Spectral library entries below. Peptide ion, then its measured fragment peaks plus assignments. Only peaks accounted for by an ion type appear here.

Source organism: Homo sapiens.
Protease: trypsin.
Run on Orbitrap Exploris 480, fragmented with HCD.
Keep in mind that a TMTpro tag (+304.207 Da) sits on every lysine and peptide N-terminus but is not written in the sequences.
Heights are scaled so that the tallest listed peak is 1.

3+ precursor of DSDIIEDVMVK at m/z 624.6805
[215.139]=0.04 "IE-CO internal";[227.066]=0.04 "ED-H2O internal";[243.134]=0.04 "IE internal";[245.077]=0.10 "ED internal";[305.215]=0.20 "intact tag";[358.161]=0.14 "IED internal"
[420.241]=0.11 "b1";[451.320]=0.80 "y1";[550.388]=0.42 "y2";[622.300]=0.90 "b3";[681.426]=0.18 "y3";[707.392]=0.04 "a4"
[735.384]=1.00 "b4";[780.497]=0.04 "y4";[848.467]=0.18 "b5";[1092.535]=0.21 "b7"
Confidence: secure